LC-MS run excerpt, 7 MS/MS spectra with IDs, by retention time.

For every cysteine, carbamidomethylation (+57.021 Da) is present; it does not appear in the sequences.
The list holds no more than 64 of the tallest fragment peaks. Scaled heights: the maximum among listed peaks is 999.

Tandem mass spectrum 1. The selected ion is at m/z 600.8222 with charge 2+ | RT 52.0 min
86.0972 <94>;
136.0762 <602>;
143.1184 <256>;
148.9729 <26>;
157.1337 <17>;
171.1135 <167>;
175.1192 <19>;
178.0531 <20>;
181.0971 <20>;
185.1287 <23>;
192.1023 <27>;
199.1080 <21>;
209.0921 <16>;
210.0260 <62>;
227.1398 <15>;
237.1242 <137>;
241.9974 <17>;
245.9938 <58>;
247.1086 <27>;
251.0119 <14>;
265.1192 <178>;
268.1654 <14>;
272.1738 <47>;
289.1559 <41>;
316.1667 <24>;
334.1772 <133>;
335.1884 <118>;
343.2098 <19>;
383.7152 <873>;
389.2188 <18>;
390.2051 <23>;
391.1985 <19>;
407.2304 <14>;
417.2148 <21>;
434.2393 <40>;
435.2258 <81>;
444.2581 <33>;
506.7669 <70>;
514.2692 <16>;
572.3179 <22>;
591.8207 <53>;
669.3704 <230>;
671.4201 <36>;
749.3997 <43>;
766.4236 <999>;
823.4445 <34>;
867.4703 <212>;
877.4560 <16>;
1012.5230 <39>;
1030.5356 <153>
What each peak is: 175.1192 = y1 +R, 272.1738 = y2 +P, 343.2098 = y3 +A, 444.2581 = y4 +T, 572.3179 = y5 +Q, 669.3704 = y6 +P, 335.1884 = y6++, 766.4236 = y7 +P, 383.7152 = y7++, 867.4703 = y8 +T, 434.2393 = y8++, 1030.5356 = y9 +Y, 171.1135 = b2 +GI, 334.1772 = b3 +Y, 435.2258 = b4 +T, 749.3997 = y7-NH3, 1012.5230 = y9-H2O, 506.7669 = y9-H2O++, 316.1667 = b3-H2O, 417.2148 = b4-H2O, 514.2692 = b5-H2O, 143.1184 = a2, 407.2304 = a4, 591.8207 = precursor-H2O++, 181.0971 = internal-TP-H2O, 199.1080 = internal-TP, 237.1242 = internal-YT-CO, 247.1086 = internal-YT-H2O, 265.1192 = internal-YT, 86.0972 = L/I immonium, 136.0762 = Y immonium
Candidate peptides:
* GIYTPPQTAPR [almost certain, 99%]
Calculated mass: 1199.6299 Da

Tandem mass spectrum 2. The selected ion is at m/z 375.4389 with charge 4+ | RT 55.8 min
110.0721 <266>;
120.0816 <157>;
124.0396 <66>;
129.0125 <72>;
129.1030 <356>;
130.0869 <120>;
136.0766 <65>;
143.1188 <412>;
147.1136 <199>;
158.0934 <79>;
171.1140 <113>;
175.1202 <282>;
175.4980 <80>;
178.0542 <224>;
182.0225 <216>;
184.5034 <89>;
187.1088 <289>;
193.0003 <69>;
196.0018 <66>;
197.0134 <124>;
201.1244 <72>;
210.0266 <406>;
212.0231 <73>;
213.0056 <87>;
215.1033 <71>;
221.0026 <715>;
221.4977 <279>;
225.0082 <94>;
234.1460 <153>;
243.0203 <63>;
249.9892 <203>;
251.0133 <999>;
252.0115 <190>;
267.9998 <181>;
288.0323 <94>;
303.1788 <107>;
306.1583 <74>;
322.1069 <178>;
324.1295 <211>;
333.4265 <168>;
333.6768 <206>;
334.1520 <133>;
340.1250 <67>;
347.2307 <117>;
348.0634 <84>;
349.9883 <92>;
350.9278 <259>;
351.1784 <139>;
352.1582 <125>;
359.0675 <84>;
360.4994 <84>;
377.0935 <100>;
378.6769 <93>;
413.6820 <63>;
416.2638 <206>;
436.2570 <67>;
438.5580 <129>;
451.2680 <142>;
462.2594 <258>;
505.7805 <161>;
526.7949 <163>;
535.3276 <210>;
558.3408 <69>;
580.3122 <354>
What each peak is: 147.1136 = y1 +K, 234.1460 = y2 +S, 347.2307 = y3 +L, 462.2594 = y4 +D, 526.7949 = y9++, 438.5580 = y11+++ +M[Oxidation]N, 129.1030 = y1-H2O, 130.0869 = y1-NH3, 158.0934 = a2, 110.0721 = H immonium
Candidate peptides:
* NAM[Oxidation]NPKDHIDLSK [highly likely, 90%]
Calculated mass: 1497.7246 Da

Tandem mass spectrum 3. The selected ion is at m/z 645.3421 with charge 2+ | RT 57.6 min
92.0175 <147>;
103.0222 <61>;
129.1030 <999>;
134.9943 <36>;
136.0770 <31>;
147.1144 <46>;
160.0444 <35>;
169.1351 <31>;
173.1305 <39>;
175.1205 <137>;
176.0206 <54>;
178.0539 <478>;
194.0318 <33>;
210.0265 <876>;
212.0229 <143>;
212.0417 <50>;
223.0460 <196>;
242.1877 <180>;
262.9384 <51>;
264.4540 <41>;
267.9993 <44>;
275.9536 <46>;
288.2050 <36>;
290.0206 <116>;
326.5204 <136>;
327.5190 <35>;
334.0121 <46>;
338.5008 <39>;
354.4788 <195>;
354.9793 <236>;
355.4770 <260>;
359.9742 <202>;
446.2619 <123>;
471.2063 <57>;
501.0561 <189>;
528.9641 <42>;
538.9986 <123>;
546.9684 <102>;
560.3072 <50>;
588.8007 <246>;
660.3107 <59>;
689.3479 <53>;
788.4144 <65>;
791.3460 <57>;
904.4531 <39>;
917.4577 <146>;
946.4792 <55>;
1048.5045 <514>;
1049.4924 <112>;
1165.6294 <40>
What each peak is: 147.1144 = y1 +K, 446.2619 = y4 +PTT, 560.3072 = y5 +N, 689.3479 = y6 +E, 788.4144 = y7 +V, 917.4577 = y8 +E, 1048.5045 = y9 +M, 588.8007 = y10++ +K, 242.1877 = b2 +LK, 129.1030 = y1-H2O
Candidate peptides:
* LKMEVENPTTK [almost certain, 99%]
Calculated mass: 1288.6697 Da

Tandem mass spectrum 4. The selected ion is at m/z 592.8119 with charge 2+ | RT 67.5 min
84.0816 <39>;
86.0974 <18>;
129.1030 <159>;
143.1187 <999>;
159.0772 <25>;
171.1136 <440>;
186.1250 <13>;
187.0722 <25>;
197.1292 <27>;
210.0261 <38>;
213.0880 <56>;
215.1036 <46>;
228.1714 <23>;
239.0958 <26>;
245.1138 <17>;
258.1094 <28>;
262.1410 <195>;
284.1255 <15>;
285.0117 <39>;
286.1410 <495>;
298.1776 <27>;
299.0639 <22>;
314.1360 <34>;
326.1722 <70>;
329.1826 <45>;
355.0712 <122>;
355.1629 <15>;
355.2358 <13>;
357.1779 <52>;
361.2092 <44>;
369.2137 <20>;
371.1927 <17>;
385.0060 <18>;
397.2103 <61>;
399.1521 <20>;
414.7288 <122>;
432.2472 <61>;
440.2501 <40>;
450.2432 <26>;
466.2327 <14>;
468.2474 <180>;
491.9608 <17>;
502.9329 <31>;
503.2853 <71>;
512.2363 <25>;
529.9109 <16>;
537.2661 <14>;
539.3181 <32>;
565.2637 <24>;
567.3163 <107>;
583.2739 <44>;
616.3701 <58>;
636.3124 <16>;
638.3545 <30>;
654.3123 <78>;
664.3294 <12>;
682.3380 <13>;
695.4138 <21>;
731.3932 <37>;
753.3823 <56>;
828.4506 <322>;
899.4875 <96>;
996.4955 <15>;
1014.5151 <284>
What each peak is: 262.1410 = y2 +KD, 361.2092 = y3 +V, 432.2472 = y4 +A, 503.2853 = y5 +A, 616.3701 = y6 +I, 731.3932 = y7 +D, 828.4506 = y8 +P, 414.7288 = y8++, 899.4875 = y9 +A, 450.2432 = y9++, 1014.5151 = y10 +D, 171.1136 = b2 +AV, 286.1410 = b3 +D, 357.1779 = b4 +A, 682.3380 = b7 +PDI, 753.3823 = b8 +A, 245.1138 = y2-NH3, 996.4955 = y10-H2O, 664.3294 = b7-H2O, 143.1187 = a2, 329.1826 = a4, 159.0772 = internal-DA-CO, 187.0722 = internal-DA, 213.0880 = internal-PD, 215.1036 = internal-VD, 228.1714 = internal-VK, 284.1255 = internal-DAP, 326.1722 = internal-PDI, 355.2358 = internal-IAAV, 371.1927 = internal-DIAA, 397.2103 = internal-APDI, 399.1521 = internal-DAPD, 468.2474 = internal-PDIAA, 567.3163 = internal-PDIAAV, 84.0816 = K-NH3 immonium, 86.0974 = L/I immonium
Candidate peptides:
* AVDAPDIAAVKD [almost certain, 99%]
Calculated mass: 1183.6085 Da

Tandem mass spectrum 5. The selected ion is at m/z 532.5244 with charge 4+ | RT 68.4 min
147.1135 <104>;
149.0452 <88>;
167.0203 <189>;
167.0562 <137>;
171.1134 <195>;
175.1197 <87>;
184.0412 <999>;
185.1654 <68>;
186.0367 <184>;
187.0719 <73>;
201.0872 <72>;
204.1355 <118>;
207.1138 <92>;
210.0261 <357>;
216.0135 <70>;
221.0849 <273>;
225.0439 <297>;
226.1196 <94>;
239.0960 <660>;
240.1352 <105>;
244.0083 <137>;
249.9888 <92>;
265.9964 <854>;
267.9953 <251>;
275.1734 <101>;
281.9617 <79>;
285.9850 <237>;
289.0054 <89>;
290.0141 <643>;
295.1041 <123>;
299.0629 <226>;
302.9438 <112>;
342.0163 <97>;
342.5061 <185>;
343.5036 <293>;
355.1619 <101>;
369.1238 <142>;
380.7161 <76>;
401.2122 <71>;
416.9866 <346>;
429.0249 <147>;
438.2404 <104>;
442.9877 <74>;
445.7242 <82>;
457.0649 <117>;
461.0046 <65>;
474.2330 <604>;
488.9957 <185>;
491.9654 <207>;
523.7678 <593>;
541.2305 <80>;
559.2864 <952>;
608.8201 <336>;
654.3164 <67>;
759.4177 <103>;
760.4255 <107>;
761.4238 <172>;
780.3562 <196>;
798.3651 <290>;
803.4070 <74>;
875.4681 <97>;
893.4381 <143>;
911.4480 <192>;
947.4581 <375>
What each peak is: 147.1135 = y1 +K, 204.1355 = y2 +G, 275.1734 = y3 +A, 803.4070 = y8, 445.7242 = y9++ +S, 947.4581 = y10 +G, 474.2330 = y10++, 523.7678 = y11++ +V, 559.2864 = y12++ +A, 608.8201 = y13++ +V, 798.3651 = b7, 911.4480 = b8 +I, 240.1352 = b2-H2O, 780.3562 = b7-H2O, 893.4381 = b8-H2O, 355.1619 = internal-PQE, 541.2305 = internal-PQEGE, 654.3164 = internal-PQEGEI
Candidate peptides:
* EKPQEGEIVAVGSGARDEAGK [almost certain, 99%]
Calculated mass: 2126.0604 Da

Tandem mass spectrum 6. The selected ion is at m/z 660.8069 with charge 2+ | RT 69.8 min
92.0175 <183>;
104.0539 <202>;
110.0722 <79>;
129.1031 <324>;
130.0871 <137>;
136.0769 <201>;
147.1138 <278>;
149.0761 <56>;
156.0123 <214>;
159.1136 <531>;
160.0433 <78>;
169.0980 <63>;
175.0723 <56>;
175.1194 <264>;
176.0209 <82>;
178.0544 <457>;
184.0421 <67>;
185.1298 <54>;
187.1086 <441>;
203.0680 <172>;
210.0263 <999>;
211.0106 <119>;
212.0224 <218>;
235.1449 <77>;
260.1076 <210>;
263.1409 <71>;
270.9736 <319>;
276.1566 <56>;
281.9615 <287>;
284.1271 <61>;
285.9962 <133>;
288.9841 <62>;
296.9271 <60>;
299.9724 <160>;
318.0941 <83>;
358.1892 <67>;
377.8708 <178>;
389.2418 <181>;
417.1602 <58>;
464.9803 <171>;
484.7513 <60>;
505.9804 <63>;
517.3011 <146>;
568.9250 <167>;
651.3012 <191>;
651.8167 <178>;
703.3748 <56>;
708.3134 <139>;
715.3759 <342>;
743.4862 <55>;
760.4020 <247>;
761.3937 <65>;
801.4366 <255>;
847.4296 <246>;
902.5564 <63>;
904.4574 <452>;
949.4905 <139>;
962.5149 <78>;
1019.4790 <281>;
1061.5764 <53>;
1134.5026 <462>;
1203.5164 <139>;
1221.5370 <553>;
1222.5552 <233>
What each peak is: 147.1138 = y1 +K, 276.1566 = y2 +E, 389.2418 = y3 +L, 517.3011 = y4 +Q, 703.3748 = y5 +W, 760.4020 = y6 +G, 847.4296 = y7 +S, 904.4574 = y8 +G, 1019.4790 = y9 +D, 1134.5026 = y10 +D, 1221.5370 = y11 +S, 187.1086 = b2 +VS, 417.1602 = b4 +DD, 129.1031 = y1-H2O, 130.0871 = y1-NH3, 1203.5164 = y11-H2O, 169.0980 = b2-H2O, 284.1271 = b3-H2O, 159.1136 = a2, 318.0941 = internal-SDD
Candidate peptides:
* VSDDGSGWQLEK [almost certain, 99%]
Calculated mass: 1319.5994 Da

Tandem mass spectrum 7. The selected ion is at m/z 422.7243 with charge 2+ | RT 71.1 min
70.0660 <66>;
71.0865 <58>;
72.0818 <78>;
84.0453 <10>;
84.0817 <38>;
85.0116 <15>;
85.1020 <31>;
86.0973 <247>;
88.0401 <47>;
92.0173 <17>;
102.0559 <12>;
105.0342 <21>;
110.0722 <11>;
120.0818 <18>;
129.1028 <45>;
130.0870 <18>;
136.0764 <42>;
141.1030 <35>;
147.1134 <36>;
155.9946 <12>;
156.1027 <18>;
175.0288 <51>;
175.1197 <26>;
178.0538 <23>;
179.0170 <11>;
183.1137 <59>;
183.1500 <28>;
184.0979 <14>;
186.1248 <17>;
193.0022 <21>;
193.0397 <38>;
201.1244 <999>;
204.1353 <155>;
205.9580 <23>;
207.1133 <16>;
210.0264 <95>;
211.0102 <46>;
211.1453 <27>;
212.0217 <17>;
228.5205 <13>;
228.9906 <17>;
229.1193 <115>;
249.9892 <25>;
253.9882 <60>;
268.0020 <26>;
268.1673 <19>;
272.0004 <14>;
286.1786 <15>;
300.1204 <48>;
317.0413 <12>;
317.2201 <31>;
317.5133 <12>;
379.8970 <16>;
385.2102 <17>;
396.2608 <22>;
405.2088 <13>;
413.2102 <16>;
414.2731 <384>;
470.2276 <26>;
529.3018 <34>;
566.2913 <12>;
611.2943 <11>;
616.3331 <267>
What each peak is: 147.1134 = y1 +K, 204.1353 = y2 +G, 317.2201 = y3 +L, 414.2731 = y4 +P, 529.3018 = y5 +D, 616.3331 = y6 +S, 229.1193 = b2 +DL, 129.1028 = y1-H2O, 130.0870 = y1-NH3, 186.1248 = y2-H2O, 396.2608 = y4-H2O, 88.0401 = a1, 201.1244 = a2, 183.1500 = internal-PL-CO, 211.1453 = internal-PL, 268.1673 = internal-PLG, 300.1204 = internal-SDP, 70.0660 = P immonium, 84.0817 = K-NH3 immonium, 86.0973 = L/I immonium
Candidate peptides:
* DLSDPLGK [almost certain, 99%]
Calculated mass: 843.4338 Da

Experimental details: Digested with trypsin. Instrument = Q Exactive.